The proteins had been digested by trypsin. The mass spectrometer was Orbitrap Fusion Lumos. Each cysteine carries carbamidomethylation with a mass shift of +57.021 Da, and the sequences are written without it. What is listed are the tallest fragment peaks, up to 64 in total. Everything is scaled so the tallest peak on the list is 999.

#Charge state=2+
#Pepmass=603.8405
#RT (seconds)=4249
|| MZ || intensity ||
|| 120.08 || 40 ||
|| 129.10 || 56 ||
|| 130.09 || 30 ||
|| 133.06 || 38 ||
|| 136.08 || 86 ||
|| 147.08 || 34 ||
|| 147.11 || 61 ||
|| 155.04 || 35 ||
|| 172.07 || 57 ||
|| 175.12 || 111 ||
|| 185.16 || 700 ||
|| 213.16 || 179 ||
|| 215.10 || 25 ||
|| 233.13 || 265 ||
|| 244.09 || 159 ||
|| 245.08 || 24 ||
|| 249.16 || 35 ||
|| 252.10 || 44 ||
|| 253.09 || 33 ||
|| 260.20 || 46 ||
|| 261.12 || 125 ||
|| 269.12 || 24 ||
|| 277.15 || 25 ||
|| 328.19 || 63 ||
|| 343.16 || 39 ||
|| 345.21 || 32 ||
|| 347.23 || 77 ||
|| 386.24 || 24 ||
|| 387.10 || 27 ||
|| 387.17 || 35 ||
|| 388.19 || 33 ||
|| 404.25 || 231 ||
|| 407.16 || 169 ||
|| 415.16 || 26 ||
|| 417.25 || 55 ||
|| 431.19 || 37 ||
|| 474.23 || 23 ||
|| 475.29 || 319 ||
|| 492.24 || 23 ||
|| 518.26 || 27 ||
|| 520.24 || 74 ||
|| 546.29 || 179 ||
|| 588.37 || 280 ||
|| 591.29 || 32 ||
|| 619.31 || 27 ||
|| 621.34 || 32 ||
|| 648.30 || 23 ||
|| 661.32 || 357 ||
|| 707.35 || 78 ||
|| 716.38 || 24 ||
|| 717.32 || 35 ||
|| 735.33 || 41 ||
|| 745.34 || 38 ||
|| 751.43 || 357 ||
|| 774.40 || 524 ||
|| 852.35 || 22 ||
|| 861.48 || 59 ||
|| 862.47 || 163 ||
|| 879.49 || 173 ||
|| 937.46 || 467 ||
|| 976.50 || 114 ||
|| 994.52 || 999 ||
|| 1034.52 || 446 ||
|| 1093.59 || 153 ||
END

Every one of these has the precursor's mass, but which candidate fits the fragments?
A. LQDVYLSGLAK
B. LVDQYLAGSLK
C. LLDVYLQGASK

Option B, LVDQYLAGSLK. Matched ions (b and y): 6 for A, 13 for B and 2 for C.

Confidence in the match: 99%
Labelled peaks: y1 +K 147.11, y2 +L 260.20, y3 +S 347.23, y4 +G 404.25, y5 +A 475.29, y6 +L 588.37, y7 +Y 751.43, y8 +Q 879.49, y9 +D 994.52, y10 +V 1093.59, b2 +LV 213.16, b3 +D 328.19, b5 +QY 619.31, y1-H2O 129.10, y1-NH3 130.09, y4-H2O 386.24, y8-H2O 861.48, y8-NH3 862.47, a2 185.16, internal VD 215.10, internal DQ 244.09, internal YL-CO 249.16, internal YL 277.15, internal VDQ 343.16, internal DQY 407.16, internal DQYL 520.24, immonium Y 136.08